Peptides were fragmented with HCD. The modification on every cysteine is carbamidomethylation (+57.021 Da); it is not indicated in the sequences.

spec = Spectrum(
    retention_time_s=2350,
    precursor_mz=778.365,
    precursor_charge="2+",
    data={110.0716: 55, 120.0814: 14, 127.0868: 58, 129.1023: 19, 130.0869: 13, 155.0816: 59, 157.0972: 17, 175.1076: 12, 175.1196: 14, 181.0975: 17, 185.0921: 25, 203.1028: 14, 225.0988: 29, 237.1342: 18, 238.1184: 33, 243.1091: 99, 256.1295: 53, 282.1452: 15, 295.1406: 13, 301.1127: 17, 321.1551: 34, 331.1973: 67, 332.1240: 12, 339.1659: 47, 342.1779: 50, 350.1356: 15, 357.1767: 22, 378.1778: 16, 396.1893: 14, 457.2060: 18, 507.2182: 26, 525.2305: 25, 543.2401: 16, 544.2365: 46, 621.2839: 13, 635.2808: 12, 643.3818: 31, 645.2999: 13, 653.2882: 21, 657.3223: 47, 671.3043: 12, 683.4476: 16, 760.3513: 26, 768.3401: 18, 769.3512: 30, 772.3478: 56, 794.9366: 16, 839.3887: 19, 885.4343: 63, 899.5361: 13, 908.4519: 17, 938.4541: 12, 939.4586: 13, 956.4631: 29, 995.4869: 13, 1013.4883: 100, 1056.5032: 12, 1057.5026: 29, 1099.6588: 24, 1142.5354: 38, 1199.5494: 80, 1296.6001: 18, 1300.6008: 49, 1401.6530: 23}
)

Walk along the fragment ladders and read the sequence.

A precursor at m/z 778.365 with charge 2+ means a neutral mass of 1554.715 Da.

From the C-terminus, the y series, with water plus one proton (19.018) as its origin:
y2 243.1091: +224.0913 = a mass that would fit H + S
y3 342.1779: +99.0688 = V
y4 457.2060: +115.0281 = D
y5 544.2365: +87.0305 = S
y6 657.3223: +113.0858 = L/I
y7 772.3478: +115.0255 = D
y8 885.4343: +113.0865 = L/I
y9 956.4631: +71.0288 = A
y10 1013.4883: +57.0252 = G
y11 1142.5354: +129.0471 = E
y12 1199.5494: +57.0140 = G
y13 1300.6008: +101.0514 = T
y14 1401.6530: +101.0522 = T
Between the last y ion and the whole peptide (MH+): 154.07 = a mass that would fit G + P

The b-ion series, read from the N-terminus, with a start of 1.007 (one proton):
b2 155.0816: +154.0743 = a mass that would fit G + P
b3 256.1295: +101.0479 = T
b4 357.1767: +101.0472 = T
b 543.2401: +186.0634 = a mass that would fit W, or A + D, or E + G
b 671.3043: +128.0642 = a mass that would fit Q, or A + G

Combined: [154.0743]TTGEGALDLSDV[224.0913]. These steps give only the mass of each gap. Any L could be I.

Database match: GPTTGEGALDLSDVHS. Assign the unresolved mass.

154.0743: GP, 154.074 by calculation
224.0913: HS, 224.091 by calculation
Whole peptide: calculated 1554.716 Da, measured 1554.715.

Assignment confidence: 99%
Peak identities: 110.07 -> immonium H; 127.09 -> a2; 155.08 -> b2; 175.11 -> int TT-CO; 185.09 -> int TT-H2O; 203.10 -> int TT; 225.10 -> y2-H2O; 237.13 -> int VH; 238.12 -> b3-H2O; 243.11 -> y2; 256.13 -> b3; 339.17 -> b4-H2O; 342.18 -> y3; 357.18 -> b4; 396.19 -> b5-H2O; 457.21 -> y4; 525.23 -> b6-H2O; 543.24 -> b6; 544.24 -> y5; 653.29 -> b8-H2O; 657.32 -> y6; 671.30 -> b8; 772.35 -> y7; 885.43 -> y8; 938.45 -> y9-H2O; 939.46 -> y9-H2O M+1; 956.46 -> y9; 995.49 -> y10-H2O; 1013.49 -> y10; 1142.54 -> y11; 1199.55 -> y12; 1300.60 -> y13; 1401.65 -> y14